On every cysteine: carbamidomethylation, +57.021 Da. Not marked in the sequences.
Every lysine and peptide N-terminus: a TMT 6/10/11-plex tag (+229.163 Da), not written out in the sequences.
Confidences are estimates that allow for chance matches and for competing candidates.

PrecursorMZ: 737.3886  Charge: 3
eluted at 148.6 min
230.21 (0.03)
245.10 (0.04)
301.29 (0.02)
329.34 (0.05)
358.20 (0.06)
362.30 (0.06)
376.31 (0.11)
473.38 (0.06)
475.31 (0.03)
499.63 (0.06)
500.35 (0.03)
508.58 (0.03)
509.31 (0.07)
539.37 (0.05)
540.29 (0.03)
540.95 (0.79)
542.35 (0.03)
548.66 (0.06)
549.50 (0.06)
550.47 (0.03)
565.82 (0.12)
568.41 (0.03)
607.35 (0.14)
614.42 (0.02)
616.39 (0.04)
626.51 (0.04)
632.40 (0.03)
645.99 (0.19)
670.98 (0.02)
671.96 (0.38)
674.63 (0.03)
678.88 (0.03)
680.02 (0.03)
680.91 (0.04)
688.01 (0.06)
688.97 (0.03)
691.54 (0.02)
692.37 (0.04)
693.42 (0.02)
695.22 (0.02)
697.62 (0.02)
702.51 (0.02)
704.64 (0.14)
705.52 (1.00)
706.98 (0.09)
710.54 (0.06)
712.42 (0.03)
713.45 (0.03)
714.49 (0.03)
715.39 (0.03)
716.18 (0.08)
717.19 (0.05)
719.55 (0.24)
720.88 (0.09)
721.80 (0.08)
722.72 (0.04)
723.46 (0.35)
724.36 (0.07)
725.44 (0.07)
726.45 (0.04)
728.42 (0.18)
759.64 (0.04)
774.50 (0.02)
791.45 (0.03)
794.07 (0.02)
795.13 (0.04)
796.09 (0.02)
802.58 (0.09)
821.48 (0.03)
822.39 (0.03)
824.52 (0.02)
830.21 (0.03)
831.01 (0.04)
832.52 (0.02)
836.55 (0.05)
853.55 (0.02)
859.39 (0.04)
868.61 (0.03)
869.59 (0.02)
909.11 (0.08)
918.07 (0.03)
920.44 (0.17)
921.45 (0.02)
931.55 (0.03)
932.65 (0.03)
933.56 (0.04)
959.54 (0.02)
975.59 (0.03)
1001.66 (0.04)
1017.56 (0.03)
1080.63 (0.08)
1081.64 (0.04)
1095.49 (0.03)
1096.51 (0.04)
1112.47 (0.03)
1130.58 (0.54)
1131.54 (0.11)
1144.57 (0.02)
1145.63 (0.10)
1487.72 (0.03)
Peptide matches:
#1 LM[+15.9949]DGEEPLPM[+15.9949]LPSYK 99%
Mods: oxidation on M2 and oxidation on M10
Precursor mass error: +1.1 ppm
Bond coverage: 9 of 14
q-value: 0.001
Source protein: DNA topoisomerase 2-alpha (TOP2A, P11388)
Protein positions: 879-893
Taxon: Homo sapiens
Fragment assignments:
705.52 → y4-H2O+
540.95 → y7++
1130.58 → b8+
723.46 → y4+
645.99 → y9++
920.44 → b6+
565.82 → b8++
376.31 → y1+
1131.54 → b8+ isotope
1080.63 → y7+
724.36 → y4+ isotope
509.31 → b7++
710.54 → y10++
836.55 → y5+
539.37 → y2+
626.51 → y3+
1081.64 → y7+ isotope
1487.72 → b11+
791.45 → b5+
1017.56 → b7+
921.45 → b6+ isotope

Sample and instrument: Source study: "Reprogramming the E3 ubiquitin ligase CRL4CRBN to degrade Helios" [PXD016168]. The sample was obtained from Homo sapiens. Sample details: run type: fraction series; strain: Jurkat; material: cells; health: T-cell acute lymphoblastic leukemia cell line; time: 4 hours; tmt channels: vehicle (DMSO) x3, ALV1 1 µM, ALV2 1 µM; fraction: 3. The peptides come from proteins digested with trypsin. Mass spectrometer Orbitrap Fusion Lumos, fragmentation CID. Expect fragment mass errors of up to 0.5 m/z.